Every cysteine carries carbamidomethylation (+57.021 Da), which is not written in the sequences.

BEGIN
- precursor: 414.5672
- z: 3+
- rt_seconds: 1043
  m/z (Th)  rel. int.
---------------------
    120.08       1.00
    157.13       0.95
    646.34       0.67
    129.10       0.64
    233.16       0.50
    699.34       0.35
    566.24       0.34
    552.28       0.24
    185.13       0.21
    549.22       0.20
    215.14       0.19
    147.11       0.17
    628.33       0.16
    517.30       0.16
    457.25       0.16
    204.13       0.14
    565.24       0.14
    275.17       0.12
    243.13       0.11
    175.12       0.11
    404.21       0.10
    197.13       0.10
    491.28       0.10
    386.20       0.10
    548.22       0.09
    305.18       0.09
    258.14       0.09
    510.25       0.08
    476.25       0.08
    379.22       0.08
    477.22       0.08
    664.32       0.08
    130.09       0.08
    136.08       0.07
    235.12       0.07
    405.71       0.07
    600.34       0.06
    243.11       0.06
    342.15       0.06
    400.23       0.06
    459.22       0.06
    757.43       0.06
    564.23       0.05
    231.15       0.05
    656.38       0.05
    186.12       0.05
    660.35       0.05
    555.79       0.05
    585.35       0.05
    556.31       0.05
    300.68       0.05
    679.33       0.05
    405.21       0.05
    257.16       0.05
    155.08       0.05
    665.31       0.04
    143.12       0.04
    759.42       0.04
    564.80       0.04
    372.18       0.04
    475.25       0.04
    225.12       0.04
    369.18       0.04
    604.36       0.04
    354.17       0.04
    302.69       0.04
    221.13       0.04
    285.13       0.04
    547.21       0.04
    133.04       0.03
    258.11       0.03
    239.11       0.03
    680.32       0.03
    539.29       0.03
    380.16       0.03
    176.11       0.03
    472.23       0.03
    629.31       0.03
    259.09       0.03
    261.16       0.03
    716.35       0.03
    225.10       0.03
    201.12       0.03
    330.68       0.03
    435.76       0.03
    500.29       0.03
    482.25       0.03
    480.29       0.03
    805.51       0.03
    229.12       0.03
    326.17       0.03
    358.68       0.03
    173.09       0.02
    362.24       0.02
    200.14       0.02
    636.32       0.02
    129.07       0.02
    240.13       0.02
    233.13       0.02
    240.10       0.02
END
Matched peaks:
y1 +R 175.12
y4 +PNA 457.25
y5 +K 585.35
y6 +A 656.38
y7 +T 757.43
y7++ 379.22
y8++ +L 435.76
y9++ +E 500.29
y10++ +E 564.80
b2 +LE 243.13
b3 +E 372.18
y9-H2O++ 491.28
y10-H2O++ 555.79
b2-H2O 225.12
b3-H2O 354.17
a2 215.14
Best candidate: LEELTAKPNAR, 90%
Modifications: none
Formula: C53H92N16O18
Precursor mass error: +1.8 ppm
Intensity explained: 11%
Bond coverage: 8 of 10
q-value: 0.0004
Source protein: Hypoxia up-regulated protein 1 (CELE_T14G8.3, Q22515)
Location: 733-743
Taxon: Caenorhabditis elegans
Observed mass: 1240.680 Da

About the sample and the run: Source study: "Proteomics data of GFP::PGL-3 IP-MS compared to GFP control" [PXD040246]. Species of origin: Caenorhabditis elegans. Embryo extracts incubated with GFP-Trap beads, washed, boiled in SDS buffer, SDS-PAGE and in-gel digestion; nanoLC (C18, 73-min gradient) on Orbitrap Exploris 480 with FAIMS Pro (CV -45/-65), DDA, label-free quantification. The sample: material: embryos; treatment: heat stress (26 °C); extract: GFP-Trap immunoprecipitation. Digestion protease: trypsin. Fragment spectra were generated by HCD and measured on Orbitrap Exploris 480.